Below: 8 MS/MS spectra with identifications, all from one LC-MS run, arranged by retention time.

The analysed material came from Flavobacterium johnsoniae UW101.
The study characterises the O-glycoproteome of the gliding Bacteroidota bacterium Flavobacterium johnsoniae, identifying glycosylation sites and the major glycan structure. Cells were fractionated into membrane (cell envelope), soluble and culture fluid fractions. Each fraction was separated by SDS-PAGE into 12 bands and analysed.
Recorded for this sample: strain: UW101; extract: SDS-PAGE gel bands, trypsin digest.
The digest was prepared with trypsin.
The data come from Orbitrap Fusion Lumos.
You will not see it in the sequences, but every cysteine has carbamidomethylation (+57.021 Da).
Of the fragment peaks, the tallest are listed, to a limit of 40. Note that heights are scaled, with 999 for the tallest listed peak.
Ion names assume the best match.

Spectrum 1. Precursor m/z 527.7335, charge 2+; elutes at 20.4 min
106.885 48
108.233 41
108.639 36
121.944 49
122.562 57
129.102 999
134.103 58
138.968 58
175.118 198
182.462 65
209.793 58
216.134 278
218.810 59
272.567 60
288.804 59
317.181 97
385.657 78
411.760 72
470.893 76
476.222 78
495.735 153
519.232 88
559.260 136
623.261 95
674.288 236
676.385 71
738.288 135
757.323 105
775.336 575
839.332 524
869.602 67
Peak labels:
m/z 175.118: y(1)+ +R
m/z 476.222: y(3)+ +WD
m/z 623.261: y(4)+ +M[+15.9949]
m/z 738.288: y(5)+ +D
m/z 839.332: y(6)+ +T
m/z 216.134: b(2)+ +SK
m/z 317.181: b(3)+ +T
m/z 559.260: y(4)-CH4SO+
m/z 674.288: y(5)-CH4SO+
m/z 775.336: y(6)-CH4SO+
m/z 495.735: precursor-CH4SO++
Candidates, best first:
1. SKTDM[+15.9949]WDR, high, 99%
Mods: oxidation on M5
Calculated mass: 1053.4549 Da
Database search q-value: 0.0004

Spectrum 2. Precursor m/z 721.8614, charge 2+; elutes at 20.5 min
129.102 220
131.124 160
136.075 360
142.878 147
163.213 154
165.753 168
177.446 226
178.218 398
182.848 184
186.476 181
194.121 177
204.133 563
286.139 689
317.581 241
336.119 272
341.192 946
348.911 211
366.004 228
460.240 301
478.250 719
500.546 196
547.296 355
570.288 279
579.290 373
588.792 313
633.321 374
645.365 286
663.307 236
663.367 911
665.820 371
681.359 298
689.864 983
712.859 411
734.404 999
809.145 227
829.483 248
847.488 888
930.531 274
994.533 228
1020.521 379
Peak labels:
m/z 204.133: y(2)+ +GK
m/z 341.192: y(3)+ +H
m/z 478.250: y(4)+ +H
m/z 663.367: y(6)+ +GK
m/z 734.404: y(7)+ +A
m/z 847.488: y(8)+ +L
m/z 579.290: y(10)++ +YM[+15.9949]
m/z 286.139: b(3)+ +IGD
m/z 129.102: y(1)-H2O+
m/z 460.240: y(4)-H2O+
m/z 930.531: y(9)-CH4SO+
m/z 547.296: y(10)-CH4SO++
m/z 689.864: precursor-CH4SO++
m/z 712.859: precursor-H2O++
m/z 336.119: int. GDY
m/z 136.075: imm Y
Candidates, best first:
1. IGDYM[+15.9949]LAGKHHGK, high, 99%
Mods: oxidation on M5
Calculated mass: 1441.7136 Da
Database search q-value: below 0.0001

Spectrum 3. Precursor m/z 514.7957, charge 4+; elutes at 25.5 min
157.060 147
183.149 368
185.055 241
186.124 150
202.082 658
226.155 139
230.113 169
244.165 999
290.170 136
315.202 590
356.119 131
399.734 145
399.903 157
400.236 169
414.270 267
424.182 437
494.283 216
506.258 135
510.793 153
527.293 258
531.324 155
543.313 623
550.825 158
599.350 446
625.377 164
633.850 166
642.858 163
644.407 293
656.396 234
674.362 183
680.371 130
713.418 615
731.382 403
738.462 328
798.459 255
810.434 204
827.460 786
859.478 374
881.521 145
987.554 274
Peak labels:
m/z 531.324: y(4)+
m/z 644.407: y(5)+ +L
m/z 987.554: y(9)+
m/z 494.283: y(9)++
m/z 550.825: y(10)++ +I
m/z 599.350: y(11)++ +P
m/z 399.903: y(11)+++
m/z 527.293: b(4)+
m/z 674.362: b(5)+ +F
m/z 731.382: b(6)+ +G
m/z 859.478: b(7)+ +K
m/z 642.858: b(12)++
m/z 827.460: b(15)++ +QLQ
m/z 633.850: b(12)-H2O++
m/z 400.236: y(11)+++ isotope
Candidates, best first:
1. ERIQFGKPIGGTQLQQKK, high, 99%
Mods: none
Calculated mass: 2055.1589 Da
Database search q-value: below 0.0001

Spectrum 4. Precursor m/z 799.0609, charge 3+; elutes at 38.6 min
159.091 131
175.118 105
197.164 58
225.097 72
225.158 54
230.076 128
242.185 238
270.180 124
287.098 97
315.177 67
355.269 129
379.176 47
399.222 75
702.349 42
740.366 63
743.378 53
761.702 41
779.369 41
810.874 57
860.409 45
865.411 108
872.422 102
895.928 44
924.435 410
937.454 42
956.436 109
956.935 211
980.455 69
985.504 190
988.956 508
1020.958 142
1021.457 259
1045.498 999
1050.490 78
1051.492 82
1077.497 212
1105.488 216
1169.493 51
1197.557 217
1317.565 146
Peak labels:
m/z 175.118: y(1)+ +R
m/z 379.176: y(3)+ +GM[+15.9949]
m/z 1169.493: y(9)+
m/z 956.436: y(16)++
m/z 1020.958: y(17)++ +E
m/z 1077.497: y(18)++ +I
m/z 242.185: b(2)+ +IK
m/z 355.269: b(3)+ +I
m/z 315.177: y(3)-CH4SO+
m/z 779.369: y(7)-CH4SO+
m/z 1105.488: y(9)-CH4SO+
m/z 1317.565: y(11)-CH4SO+
m/z 924.435: y(16)-CH4SO++
m/z 988.956: y(17)-CH4SO++
m/z 1045.498: y(18)-CH4SO++
m/z 225.158: b(2)-NH3+
m/z 956.935: y(16)++ isotope
m/z 1021.457: y(17)++ isotope
Candidates, best first:
1. IKIEGAVFRPDYYSFTEGM[+15.9949]R, fairly high, 90%
Mods: oxidation on M19
Calculated mass: 2394.1678 Da
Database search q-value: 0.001

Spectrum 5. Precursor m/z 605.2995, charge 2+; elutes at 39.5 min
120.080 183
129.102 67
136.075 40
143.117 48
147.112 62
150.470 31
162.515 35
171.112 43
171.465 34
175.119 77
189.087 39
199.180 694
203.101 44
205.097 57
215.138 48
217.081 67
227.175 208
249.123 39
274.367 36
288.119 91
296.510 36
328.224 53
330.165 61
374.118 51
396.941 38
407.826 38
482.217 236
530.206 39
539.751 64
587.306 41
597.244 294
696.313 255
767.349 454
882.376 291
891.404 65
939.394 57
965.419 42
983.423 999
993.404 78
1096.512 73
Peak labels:
m/z 175.119: y(1)+ +R
m/z 482.217: y(3)+ +FC
m/z 597.244: y(4)+ +D
m/z 696.313: y(5)+ +V
m/z 767.349: y(6)+ +A
m/z 882.376: y(7)+ +D
m/z 983.423: y(8)+ +T
m/z 1096.512: y(9)+ +L
m/z 227.175: b(2)+ +LL
m/z 328.224: b(3)+ +T
m/z 965.419: y(8)-H2O+
m/z 539.751: y(9)-H2O++
m/z 199.180: a(2)+
m/z 143.117: int. AV-CO
m/z 171.112: int. AV
m/z 189.087: int. TD-CO
m/z 215.138: int. LT
m/z 217.081: int. TD
m/z 288.119: int. TDA
m/z 330.165: int. LTD
m/z 120.080: imm F
Candidates, best first:
1. LLTDAVDFCR, high, 99%
Mods: only the fixed ones
Calculated mass: 1208.5860 Da
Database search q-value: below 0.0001

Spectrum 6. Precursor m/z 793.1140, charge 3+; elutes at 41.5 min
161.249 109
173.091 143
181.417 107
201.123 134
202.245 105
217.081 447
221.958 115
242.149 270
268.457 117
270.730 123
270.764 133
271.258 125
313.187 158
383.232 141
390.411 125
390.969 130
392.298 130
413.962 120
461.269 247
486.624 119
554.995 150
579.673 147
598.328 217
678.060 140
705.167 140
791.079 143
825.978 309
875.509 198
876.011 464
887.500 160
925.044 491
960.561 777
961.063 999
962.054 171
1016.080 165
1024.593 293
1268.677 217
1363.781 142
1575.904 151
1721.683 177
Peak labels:
m/z 461.269: y(4)+
m/z 598.328: y(5)+ +H
m/z 1268.677: y(11)+
m/z 825.978: y(14)++ +LRL
m/z 875.509: y(15)++ +V
m/z 925.044: y(16)++ +V
m/z 960.561: y(17)++ +A
m/z 1024.593: y(18)++ +Q
m/z 217.081: b(2)+ +TD
m/z 1016.080: y(18)-NH3++
m/z 313.187: int. LQA
m/z 961.063: y(17)++ isotope
Candidates, best first:
1. TDLQAVVLRLPGQLFQHKGEK, fairly high, 90%
Mods: none
Calculated mass: 2376.3278 Da
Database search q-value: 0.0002

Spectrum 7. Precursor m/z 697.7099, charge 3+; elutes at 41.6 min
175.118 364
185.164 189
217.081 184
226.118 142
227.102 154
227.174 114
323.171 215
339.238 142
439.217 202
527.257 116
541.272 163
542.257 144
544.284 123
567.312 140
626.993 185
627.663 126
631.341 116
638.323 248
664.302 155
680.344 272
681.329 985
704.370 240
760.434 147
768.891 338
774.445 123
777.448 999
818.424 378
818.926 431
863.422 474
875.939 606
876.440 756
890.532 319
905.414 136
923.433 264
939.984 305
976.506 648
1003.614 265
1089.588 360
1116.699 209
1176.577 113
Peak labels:
m/z 175.118: y(1)+ +R
m/z 704.370: y(11)++
m/z 768.891: y(12)++ +E
m/z 818.424: y(13)++ +V
m/z 875.939: y(14)++ +D
m/z 939.984: y(15)++ +K
m/z 626.993: y(15)+++
m/z 1176.577: y(9)-NH3+
m/z 185.164: a(2)+
m/z 818.926: y(13)++ isotope
m/z 876.440: y(14)++ isotope
Candidates, best first:
1. IVKDVEITPEEVRNFFR, fairly high, 90%
Mods: none
Calculated mass: 2090.1160 Da
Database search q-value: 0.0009

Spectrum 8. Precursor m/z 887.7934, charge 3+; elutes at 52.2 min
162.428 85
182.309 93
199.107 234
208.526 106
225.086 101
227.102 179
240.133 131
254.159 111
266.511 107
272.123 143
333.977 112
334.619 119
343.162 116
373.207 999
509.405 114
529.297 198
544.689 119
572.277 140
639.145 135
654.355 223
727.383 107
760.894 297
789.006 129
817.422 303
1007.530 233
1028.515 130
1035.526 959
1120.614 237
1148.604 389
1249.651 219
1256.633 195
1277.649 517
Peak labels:
m/z 373.207: y(3)+ +PEK
m/z 1028.515: y(10)+
m/z 1256.633: y(12)+ +DL
m/z 254.159: b(2)+ +RP
m/z 654.355: b(6)+
m/z 817.422: b(7)+ +Y
m/z 1035.526: b(9)+ +AF
m/z 1148.604: b(10)+ +I
m/z 1277.649: b(11)+ +E
m/z 760.894: b(13)++ +KD
m/z 1007.530: a(9)+
m/z 1120.614: a(10)+
m/z 1249.651: a(11)+
m/z 199.107: int. PE-CO
m/z 227.102: int. PE
m/z 272.123: int. AEA
m/z 343.162: int. AEAA
Candidates, best first:
1. RPVSDVYAFIEKDLAEAAEALPEK, fairly high, 90%
Mods: none
Calculated mass: 2660.3697 Da
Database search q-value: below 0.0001